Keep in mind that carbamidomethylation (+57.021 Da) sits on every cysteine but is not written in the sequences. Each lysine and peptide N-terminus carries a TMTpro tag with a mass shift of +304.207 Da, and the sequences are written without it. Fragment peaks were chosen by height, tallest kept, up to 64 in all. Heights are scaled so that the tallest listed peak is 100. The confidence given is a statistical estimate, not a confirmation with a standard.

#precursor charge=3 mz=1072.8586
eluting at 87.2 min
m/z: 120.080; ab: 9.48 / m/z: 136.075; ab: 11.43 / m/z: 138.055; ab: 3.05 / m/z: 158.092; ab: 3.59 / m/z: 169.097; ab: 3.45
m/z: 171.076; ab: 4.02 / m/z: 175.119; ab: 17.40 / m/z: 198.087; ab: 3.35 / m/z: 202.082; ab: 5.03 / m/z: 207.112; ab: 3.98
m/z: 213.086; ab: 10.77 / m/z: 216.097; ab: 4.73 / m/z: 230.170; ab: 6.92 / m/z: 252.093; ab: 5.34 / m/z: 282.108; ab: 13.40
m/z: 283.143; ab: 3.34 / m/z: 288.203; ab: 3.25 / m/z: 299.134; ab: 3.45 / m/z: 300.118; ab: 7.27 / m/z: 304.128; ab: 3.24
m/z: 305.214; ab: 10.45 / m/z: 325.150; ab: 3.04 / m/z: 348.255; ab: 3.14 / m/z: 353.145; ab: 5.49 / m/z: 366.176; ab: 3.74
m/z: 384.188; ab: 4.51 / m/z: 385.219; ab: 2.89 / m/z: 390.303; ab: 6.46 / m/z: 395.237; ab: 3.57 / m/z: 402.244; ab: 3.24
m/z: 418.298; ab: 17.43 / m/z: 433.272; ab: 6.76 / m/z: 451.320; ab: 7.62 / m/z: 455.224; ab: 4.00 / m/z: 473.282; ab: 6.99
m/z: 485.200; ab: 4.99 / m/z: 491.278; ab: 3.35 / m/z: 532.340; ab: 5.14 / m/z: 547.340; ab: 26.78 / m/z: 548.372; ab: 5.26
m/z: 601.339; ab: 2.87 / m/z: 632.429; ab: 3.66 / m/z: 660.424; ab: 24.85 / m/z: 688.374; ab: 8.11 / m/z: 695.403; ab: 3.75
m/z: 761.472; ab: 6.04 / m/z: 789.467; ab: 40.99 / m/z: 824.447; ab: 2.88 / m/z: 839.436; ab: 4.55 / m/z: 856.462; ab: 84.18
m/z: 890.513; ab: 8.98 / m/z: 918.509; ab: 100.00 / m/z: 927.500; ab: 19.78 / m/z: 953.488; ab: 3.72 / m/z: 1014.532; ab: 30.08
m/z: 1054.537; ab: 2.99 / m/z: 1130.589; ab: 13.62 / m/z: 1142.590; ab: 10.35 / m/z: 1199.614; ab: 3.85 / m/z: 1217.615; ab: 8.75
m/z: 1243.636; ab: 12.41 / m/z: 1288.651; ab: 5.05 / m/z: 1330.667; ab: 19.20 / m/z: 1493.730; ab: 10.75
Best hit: LELEEPDSANSSFYSTQSAPASQANLR - 0.99
Mods: only the fixed ones
Chemical formula: C131[13C]7H215N35[15N]2O51
Theoretical neutral mass: 3215.5543 Da
Explained intensity: 86%
Backbone bonds with an ion: 21 of 26
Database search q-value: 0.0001
Source protein: Nuclear mitotic apparatus protein 1 (Numa1, E9Q7G0)
Position in protein: 1805-1831
Species: Mus musculus
Precursor neutral mass: 3215.554 Da
Stretches of unproven order: P6-D7, N10-F13, P20-A21
Annotation: 918.509 [b5] | 856.462 [y8] | 789.467 [b4] | 1014.532 [y10] | 547.340 [b2] | 660.424 [b3] | 927.500 [y9] | 1330.667 [y13] | 418.298 [b1] | 175.119 [y1] | 1130.589 [b7] | 282.108 [int(PDS-H2O)] | 1243.636 [y12] | 136.075 [imm. Y] | 213.086 [int(PD)] | 1493.730 [y14] | 305.214 [cleaved tag] | 1142.590 [y11] | 120.080 [imm. F] | 890.513 [a5] | 1217.615 [b8] | 688.374 [y6] | 300.118 [int(PDS)] | 473.282 [y4] | 390.303 [a1] | 761.472 [a4] | 1288.651 [b9] | 202.082 [int(NS)] | 485.200 [int(SSFY)] | 216.097 [int(QS)] | 839.436 [y8-NH3] | 384.188 [int(QSAP)] | 455.224 [int(PASQA)] | 1199.614 [b8-H2O] | 632.429 [a3] | 158.092 [y1-NH3] | 169.097 [int(AP)] | 198.087 [int(QS-H2O)] | 288.203 [y2] | 402.244 [y3] | 385.219 [y3-NH3] | 601.339 [y5]

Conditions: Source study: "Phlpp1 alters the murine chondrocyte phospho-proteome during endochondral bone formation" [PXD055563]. Species sampled: Mus musculus. Conditions of this sample: material: chondrocytes; extract: total protein (unenriched); fraction: 04. Proteins were proteolysed with trypsin. Instrument: Orbitrap Fusion Lumos.